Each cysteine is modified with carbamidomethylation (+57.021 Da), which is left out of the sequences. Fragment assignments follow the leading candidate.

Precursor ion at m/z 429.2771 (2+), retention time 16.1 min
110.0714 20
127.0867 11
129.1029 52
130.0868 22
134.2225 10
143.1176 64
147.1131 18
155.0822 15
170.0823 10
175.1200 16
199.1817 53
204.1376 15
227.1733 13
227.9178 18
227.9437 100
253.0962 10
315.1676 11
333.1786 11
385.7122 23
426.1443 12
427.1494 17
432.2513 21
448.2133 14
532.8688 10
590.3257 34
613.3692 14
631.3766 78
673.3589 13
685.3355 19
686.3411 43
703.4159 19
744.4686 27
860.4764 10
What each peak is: {"147.1131": "y1 +K", "204.1376": "y2 +G", "333.1786": "y3 +E", "432.2513": "y4 +V", "631.3766": "y6 +AK", "744.4686": "y7 +I", "227.1733": "b2 +LI", "129.1029": "y1-H2O", "130.0868": "y1-NH3", "315.1676": "y3-H2O", "613.3692": "y6-H2O", "199.1817": "a2"}
Sequence: LIAKVEGK
ID confidence: 99%
Cleavages seen: 6 of 7 | Neutral mass: 856.540 Da

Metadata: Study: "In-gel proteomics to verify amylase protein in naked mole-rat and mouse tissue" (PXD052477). Species listed for the study: Mus musculus and Heterocephalus glaber. Sample conditions: extract: in-gel tryptic digest. The digest was prepared with trypsin. MS instrument: Orbitrap Exploris 480 | fragmentation: HCD.